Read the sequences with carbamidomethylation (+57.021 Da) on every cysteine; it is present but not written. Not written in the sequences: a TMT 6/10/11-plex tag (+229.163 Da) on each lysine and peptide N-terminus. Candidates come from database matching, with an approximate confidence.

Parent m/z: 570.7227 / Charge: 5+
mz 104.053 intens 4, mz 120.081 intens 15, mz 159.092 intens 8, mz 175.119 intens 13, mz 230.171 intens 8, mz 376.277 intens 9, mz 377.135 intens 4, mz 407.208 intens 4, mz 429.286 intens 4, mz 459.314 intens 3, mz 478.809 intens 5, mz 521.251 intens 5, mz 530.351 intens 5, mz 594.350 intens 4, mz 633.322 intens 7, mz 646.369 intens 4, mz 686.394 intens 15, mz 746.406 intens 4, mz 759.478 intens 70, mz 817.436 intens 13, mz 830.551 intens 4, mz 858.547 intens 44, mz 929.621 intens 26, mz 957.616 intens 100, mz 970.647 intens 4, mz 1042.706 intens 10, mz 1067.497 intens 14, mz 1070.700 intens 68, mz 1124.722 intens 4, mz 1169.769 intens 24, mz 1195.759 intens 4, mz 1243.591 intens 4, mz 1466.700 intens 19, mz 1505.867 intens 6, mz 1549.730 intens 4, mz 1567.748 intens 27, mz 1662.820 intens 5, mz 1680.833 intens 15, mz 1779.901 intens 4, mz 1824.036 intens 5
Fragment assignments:
- 104.053: M immonium
- 120.081: F immonium
- 159.092: W immonium
- 175.119: y1
- 230.171: whole tag
- 407.208: y3
- 521.251: y4
- 759.478: b3
- 830.551: a4
- 858.547: b4
- 929.621: a5
- 957.616: b5
- 1042.706: a6
- 1067.497: y10
- 1070.700: b6
- 1169.769: b7
- 1466.700: y13
- 1549.730: y14-18
- 1567.748: y14
- 1662.820: y15-18
- 1680.833: y15
- 1779.901: y16
Putative peptide: KGDVVIVLTGWRPGSGFTNTMR [confident]
PTMs: only the fixed ones
Explained intensity: 82%
Backbone bonds with an ion: 11 of 21
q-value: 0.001
From protein: Pyruvate kinase PKM (PKM, P14618)
Measured neutral mass: 2848.577 Da

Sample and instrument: Source species: Homo sapiens. Enzyme: trypsin. The instrument used was Q Exactive HF-X. Multiply charged fragments may be listed at their singly charged m/z, since the data were charge-deconvoluted.